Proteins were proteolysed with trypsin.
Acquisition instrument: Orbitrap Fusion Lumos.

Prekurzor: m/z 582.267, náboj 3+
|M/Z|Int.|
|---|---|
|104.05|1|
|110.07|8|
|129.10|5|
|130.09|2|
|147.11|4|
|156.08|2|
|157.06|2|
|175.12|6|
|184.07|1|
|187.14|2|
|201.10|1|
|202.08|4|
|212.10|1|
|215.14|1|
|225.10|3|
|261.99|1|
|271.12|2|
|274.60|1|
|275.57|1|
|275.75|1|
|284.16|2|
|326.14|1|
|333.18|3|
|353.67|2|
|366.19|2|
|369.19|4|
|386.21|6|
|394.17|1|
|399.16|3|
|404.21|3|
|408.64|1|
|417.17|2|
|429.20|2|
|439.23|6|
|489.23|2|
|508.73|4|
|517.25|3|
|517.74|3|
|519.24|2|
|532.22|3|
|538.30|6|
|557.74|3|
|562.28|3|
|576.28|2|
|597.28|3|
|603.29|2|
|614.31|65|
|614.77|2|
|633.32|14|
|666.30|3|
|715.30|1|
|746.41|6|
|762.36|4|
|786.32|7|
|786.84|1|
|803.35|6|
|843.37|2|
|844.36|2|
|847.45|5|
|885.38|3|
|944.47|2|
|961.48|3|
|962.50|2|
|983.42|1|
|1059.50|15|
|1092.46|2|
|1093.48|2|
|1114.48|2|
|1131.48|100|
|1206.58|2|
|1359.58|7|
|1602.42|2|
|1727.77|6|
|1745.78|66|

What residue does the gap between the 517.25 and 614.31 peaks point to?
Delta = 97.06; match: proline (P) (residue mass 97.05).

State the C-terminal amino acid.
Arginine [R].

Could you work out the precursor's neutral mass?
1743.779 Da, i.e. (m/z − 1.00728) × 3.

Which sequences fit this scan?
MREDRDVNDPMPNR - very high, 99%

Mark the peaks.
104.05	immonium M
175.12	y1
212.10	int(PN)
271.12	b2-NH3
369.19	y3-NH3
386.21	y3
508.73	b8++
517.25	y4
532.22	b4
557.74	b9-NH3++
597.28	y5-NH3
614.31	y5
614.77	b10++
786.32	b6-NH3
803.35	b6
843.37	y7
885.38	b7-NH3
1131.48	b9
1359.58	b11

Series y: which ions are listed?
y1, y3, y4, y5 and y7.

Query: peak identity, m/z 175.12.
At m/z 175.12: y1, corresponding to the last residue (R), charge 1+.

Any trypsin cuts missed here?
Cleavage did not occur after R2 and R5; the total is 2.

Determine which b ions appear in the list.
b4, b6, b8, b9, b10 and b11.